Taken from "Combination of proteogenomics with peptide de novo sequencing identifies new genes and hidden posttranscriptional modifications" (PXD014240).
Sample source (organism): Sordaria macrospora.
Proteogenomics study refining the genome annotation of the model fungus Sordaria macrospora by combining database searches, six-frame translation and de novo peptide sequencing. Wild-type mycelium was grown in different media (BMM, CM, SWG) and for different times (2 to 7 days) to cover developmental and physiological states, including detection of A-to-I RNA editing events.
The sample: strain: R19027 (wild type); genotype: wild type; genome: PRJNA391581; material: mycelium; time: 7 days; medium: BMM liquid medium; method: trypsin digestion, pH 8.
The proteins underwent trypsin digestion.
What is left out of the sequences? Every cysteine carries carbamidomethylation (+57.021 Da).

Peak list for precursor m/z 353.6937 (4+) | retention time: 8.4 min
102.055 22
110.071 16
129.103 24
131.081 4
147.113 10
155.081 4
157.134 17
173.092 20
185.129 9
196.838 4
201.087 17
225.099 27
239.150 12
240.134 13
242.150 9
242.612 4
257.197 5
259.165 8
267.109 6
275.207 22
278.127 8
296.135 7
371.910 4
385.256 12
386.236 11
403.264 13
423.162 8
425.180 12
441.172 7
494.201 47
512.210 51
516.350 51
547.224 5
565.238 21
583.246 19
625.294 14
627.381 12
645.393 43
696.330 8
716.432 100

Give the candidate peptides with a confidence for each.
ASHESAIAELQKK [99%]

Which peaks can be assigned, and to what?
  716.432 y6
  512.210 b5
  516.350 y4
  494.201 b5-H2O
  645.393 y5
  225.099 internal SH
  129.103 y1-H2O
  275.207 y2
  102.055 immonium E
  565.238 b6-H2O
  173.092 internal AE-CO
  583.246 b6
  201.087 internal AE
  157.134 internal AI-CO
  110.071 immonium H
  403.264 y3
  385.256 y3-H2O
  627.381 y5-H2O
  425.180 b4
  386.236 y3-NH3
  147.113 y1
  242.150 internal LQ
  185.129 internal AI
  278.127 b3-H2O
  696.330 b7
  441.172 internal SHES
  296.135 b3
  267.109 internal HE
  257.197 y2-H2O
  131.081 a2